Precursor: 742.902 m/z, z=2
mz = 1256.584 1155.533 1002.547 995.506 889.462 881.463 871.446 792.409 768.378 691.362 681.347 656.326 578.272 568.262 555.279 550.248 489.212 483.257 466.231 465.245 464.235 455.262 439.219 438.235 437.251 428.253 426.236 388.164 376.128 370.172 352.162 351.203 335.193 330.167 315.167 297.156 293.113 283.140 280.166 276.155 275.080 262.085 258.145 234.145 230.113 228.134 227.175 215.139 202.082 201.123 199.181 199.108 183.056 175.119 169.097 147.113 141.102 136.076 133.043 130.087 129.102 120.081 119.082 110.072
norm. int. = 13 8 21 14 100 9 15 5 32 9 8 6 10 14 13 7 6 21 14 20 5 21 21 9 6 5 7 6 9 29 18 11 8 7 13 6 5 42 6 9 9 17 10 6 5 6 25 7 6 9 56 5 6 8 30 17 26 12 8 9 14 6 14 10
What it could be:
#1 PANSLIPTLNETSK (confidence 99%)
PTMs: none | Monoisotopic mass: 1483.7882 Da | Explained intensity: 67% | Backbone bonds with an ion: 12 of 13 | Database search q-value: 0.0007 | Neutral mass: 1483.789 Da
Peak annotations: 147.113 is y1, 234.145 is y2, 335.193 is y3, 464.235 is y4, 578.272 is y5, 691.362 is y6, 792.409 is y7, 889.462 is y8, 1002.547 is y9, 169.097 is b2, 283.140 is b3, 370.172 is b4, 483.257 is b5, 129.102 is y1-H2O, 130.087 is y1-NH3, 871.446 is y8-H2O, 352.162 is b4-H2O, 465.245 is b5-H2O, 466.231 is b5-NH3, 141.102 is a2, 455.262 is a5, 199.108 is int(PT), 199.181 is int(LI-CO), 201.123 is int(SL), 202.082 is int(NS), 215.139 is int(TL), 227.175 is int(LI), 228.134 is int(LN), 297.156 is int(NSL-H2O), 315.167 is int(NSL), 426.236 is int(PTLN), 428.253 is int(NSLI), 555.279 is int(PTLNE), 656.326 is int(PTLNET)

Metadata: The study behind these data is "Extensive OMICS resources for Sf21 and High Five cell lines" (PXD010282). Species in the dataset: Spodoptera frugiperda and Trichoplusia ni. Cleaved with trypsin. These are deconvoluted peaks, so an ion of higher charge, the precursor included, can appear at its 1+ m/z.